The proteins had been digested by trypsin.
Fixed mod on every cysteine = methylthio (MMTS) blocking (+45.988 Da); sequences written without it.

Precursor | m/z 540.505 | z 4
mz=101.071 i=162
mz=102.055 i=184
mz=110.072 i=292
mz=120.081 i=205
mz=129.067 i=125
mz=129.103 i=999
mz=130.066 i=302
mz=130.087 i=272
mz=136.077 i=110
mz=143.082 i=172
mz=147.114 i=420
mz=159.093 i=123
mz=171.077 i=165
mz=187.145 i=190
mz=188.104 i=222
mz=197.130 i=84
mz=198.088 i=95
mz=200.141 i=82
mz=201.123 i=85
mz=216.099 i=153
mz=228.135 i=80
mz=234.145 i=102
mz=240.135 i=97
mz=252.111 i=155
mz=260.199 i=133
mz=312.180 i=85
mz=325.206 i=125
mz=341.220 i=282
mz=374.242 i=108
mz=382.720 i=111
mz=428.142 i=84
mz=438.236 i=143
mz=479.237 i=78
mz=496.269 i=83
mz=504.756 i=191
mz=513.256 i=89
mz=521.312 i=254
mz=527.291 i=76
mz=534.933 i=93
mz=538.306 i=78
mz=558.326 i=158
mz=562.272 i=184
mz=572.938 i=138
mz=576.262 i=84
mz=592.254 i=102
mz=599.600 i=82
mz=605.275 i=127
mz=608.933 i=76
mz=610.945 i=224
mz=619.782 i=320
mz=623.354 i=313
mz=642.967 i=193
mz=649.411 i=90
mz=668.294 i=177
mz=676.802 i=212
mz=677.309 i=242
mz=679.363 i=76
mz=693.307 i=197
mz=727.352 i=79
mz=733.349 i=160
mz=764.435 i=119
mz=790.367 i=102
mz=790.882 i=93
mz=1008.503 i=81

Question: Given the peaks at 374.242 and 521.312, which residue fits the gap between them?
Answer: The gap equals 147.070 and corresponds to phenylalanine (F), which has a residue mass of 147.068.

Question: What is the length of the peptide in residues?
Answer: It has 18 residues.

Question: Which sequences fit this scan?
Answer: {"NTINHNLNDDDEDKFNLK": "99%"}

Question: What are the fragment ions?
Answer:
102.055: imm E
110.072: imm H
120.081: imm F
129.103: y_1-18
130.087: y_1-17
147.114: y_1
188.104: a_2
198.088: b_2-18
200.141: internal IN-28
216.099: b_2
228.135: internal IN
252.111: internal NH
260.199: y_2
325.206: y_5^2
374.242: y_3
382.720: y_6^2
438.236: y_7-18^2
479.237: internal INHN
504.756: y_8^2
521.312: y_4
562.272: y_9^2
572.938: y_14^3
576.262: b_10^2
610.945: y_15^3
619.782: y_10^2
649.411: y_5
668.294: y_11-17^2
676.802: y_11^2
677.309: b_6-17
733.349: y_12^2
764.435: y_6
790.367: y_13^2
1008.503: y_8

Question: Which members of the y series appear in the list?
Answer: y1, y2, y3, y4, y5, y6, y8, y9, y10, y11, y12, y13, y14 and y15.

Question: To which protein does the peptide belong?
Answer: Protein PAR32 (PAR32, Q12515), residues 252 to 269.

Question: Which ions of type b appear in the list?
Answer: b2 and b10.